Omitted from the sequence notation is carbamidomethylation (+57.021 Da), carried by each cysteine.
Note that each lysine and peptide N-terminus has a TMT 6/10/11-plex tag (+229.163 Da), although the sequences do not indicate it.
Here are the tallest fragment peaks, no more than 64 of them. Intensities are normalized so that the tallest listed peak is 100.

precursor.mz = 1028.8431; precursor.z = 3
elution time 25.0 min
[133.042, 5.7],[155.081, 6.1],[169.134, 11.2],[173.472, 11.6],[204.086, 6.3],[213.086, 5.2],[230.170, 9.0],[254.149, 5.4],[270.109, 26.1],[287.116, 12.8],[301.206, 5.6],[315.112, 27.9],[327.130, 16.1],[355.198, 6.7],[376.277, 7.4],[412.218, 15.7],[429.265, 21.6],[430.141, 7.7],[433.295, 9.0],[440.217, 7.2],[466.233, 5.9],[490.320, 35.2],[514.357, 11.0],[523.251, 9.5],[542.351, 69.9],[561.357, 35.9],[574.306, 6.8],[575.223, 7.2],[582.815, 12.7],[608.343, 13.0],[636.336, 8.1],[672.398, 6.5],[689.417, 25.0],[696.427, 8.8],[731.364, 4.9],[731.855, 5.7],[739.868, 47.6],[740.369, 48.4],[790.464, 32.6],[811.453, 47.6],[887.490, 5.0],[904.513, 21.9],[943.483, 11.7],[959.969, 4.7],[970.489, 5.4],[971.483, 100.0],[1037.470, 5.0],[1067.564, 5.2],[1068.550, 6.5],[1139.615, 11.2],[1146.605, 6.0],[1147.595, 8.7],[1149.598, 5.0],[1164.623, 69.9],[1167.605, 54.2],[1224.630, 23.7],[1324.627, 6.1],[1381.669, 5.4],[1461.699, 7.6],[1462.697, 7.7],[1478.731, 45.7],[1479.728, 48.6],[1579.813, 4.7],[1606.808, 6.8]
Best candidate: AQLPGN[Deamidated]CPVGPDGLPGCPYNTQAGGK
Confidence: 0.90
Modified residues: deamidation on N6
Chemical formula: C127[13C]8H212N34[15N]2O42S2
Monoisotopic mass: 3083.5210 Da
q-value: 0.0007
Neutral mass: 3083.507 Da
Explained peaks:
mz,ion
376.277,y1
433.295,y2
490.320,y3
561.357,y4
689.417,y5
790.464,y6
904.513,y7
1067.564,y8
1164.623,y9
582.815,y9++
1381.669,y11
1478.731,y12
739.868,y12++
301.206,b1
429.265,b2
542.351,b3
696.427,b5
811.453,b6
971.483,b7
1167.605,b9
1224.630,b10
1606.808,b14
887.490,y7-NH3
1146.605,y9-H2O
1147.595,y9-NH3
574.306,y9-NH3++
1461.699,y12-NH3
1149.598,b9-H2O
514.357,a3
943.483,a7
1139.615,a9
155.081,PG internal
213.086,PD internal
254.149,PVG internal
270.109,PGN[Deamidated] internal
315.112,PGC internal
327.130,GPDG internal
430.141,PGN[Deamidated]C internal
466.233,PVGPD internal
523.251,PVGPDG internal
133.042,Imm-C(cam)
230.170,whole tag
740.369,y12++ isotope
1462.697,y12-NH3 isotope
1479.728,y12 isotope

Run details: The sample originates from Chlamydomonas reinhardtii. Digested with trypsin. Instrument: Orbitrap Fusion; fragmentation: HCD.